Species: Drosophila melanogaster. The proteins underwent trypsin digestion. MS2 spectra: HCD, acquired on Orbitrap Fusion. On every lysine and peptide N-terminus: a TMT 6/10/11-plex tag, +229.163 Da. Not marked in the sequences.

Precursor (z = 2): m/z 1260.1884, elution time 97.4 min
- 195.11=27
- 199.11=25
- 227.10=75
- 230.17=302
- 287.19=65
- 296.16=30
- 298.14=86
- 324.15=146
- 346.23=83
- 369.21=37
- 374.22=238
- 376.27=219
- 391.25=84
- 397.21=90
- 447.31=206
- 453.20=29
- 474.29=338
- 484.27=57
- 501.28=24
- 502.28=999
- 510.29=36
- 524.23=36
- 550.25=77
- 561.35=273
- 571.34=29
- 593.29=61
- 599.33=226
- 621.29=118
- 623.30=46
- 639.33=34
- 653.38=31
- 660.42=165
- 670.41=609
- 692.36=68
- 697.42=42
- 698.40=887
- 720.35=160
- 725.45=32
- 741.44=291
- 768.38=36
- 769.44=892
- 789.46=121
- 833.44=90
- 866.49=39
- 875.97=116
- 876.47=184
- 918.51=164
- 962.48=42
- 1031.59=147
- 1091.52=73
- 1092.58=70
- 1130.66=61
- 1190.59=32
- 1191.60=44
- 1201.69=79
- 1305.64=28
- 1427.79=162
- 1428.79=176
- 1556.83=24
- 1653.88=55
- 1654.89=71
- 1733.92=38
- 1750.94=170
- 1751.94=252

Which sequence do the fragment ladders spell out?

Neutral mass 2518.362 Da (precursor m/z 1260.1884, 2+).

With water plus a proton (19.018) as the starting point, the y ladder from the C-terminus reads:
y1 376.27: +357.25 = K(+229.16)
y2 447.31: +71.04 = A
y3 561.35: +114.04 = N
y4 660.42: +99.07 = V
y5 789.46: +129.04 = E
y6 918.51: +129.05 = E
y7 1031.59: +113.08 = L/I
y8 1130.66: +99.07 = V
y9 1201.69: +71.03 = A
y11 1427.79: +226.10 = perhaps E + P (order unknown)
y12 1556.83: +129.04 = E
y13 1653.88: +97.05 = P
y14 1750.94: +97.06 = P
How far from the last y ion to MH+? 768.43 = a stretch of undetermined residues

From the N-terminus, the b series, with one proton (1.007) as its origin:
b1 287.19: +286.18 = G with the terminal +229.16
b2 374.22: +87.03 = S
b3 502.28: +128.06 = Q
b4 599.33: +97.05 = P
b5 698.40: +99.07 = V
b6 769.44: +71.04 = A
b7 866.49: +97.05 = P
b9 1092.58: +226.09 = perhaps E + P (order unknown)

Together the steps give GSQPVAPPE[226.10]AVLEEVNAK, with each open stretch written as its mass. Leu and Ile weigh the same, so both are written L.

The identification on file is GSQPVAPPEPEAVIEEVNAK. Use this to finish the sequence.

PE accounts for the 226.10 gap (calc. 226.095).
Calculated mass 2518.368 Da; observed 2518.362 Da.

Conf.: almost certain
Ion assignments:
195.11  internal PP
199.11  internal PE-CO
227.10  internal PE
230.17  whole tag
287.19  b1
298.14  internal PEA
324.15  internal PPE
346.23  a2
374.22  b2
376.27  y1
397.21  internal PEAV
447.31  y2
453.20  internal PEPE
474.29  a3
484.27  b3-H2O
502.28  b3
510.29  internal PEAVI
524.23  internal PEPEA
550.25  internal PPEPE
561.35  y3
571.34  a4
599.33  b4
621.29  internal PPEPEA
623.30  internal PEPEAV
639.33  internal PEAVIE
660.42  y4
670.41  a5
698.40  b5
741.44  a6
769.44  b6
789.46  y5
866.49  b7
875.97  y14++
876.47  y14++ M+1
918.51  y6
1031.59  y7
1092.58  b9
1130.66  y8
1201.69  y9
1427.79  y11
1428.79  y11 M+1
1556.83  y12
1653.88  y13
1654.89  y13 M+1
1733.92  y14-NH3
1750.94  y14
1751.94  y14 M+1